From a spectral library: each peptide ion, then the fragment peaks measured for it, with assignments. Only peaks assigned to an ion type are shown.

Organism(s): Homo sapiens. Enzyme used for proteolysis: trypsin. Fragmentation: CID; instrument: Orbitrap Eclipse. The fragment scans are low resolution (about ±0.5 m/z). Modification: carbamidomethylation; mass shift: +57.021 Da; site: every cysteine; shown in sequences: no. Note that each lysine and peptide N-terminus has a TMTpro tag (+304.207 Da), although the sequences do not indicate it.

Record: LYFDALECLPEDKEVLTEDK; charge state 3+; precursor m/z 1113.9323
	ion at 418.29, 12.2 = b1
	ion at 451.32, 47.8 = y1
	ion at 452.24, 19.8 = y1 isotope
	ion at 548.39, 28.4 = y2-H2O
	ion at 566.31, 14.3 = y2
	ion at 581.41, 13.9 = b2
	ion at 695.36, 15.3 = y3
	ion at 785.66, 70.6 = y8++
	ion at 796.45, 28.2 = y4
	ion at 843.49, 56.9 = b4
	ion at 844.46, 30.8 = b4 isotope
	ion at 909.53, 37.7 = y5
	ion at 910.52, 25.8 = y5 isotope
	ion at 914.55, 24.1 = b5
	ion at 915.58, 14.9 = b5 isotope
	ion at 956.35, 100.0 = y11++
	ion at 1008.58, 19.2 = y6
	ion at 1012.82, 35.3 = y12++
	ion at 1027.55, 29.9 = b6
	ion at 1137.73, 18.1 = y7
	ion at 1156.68, 28.4 = b7
	ion at 1166.97, 36.4 = b14++
	ion at 1213.84, 13.2 = y15++
	ion at 1249.58, 49.3 = y16++
	ion at 1273.03, 45.2 = b16++
	ion at 1316.70, 33.7 = b8
	ion at 1317.70, 20.6 = b8 isotope
	ion at 1388.13, 29.7 = b18++
	ion at 1429.75, 22.6 = b9
	ion at 1445.70, 59.8 = b19++
	ion at 1462.07, 37.1 = y19++
	ion at 1911.08, 14.0 = y11
ID confidence: almost certain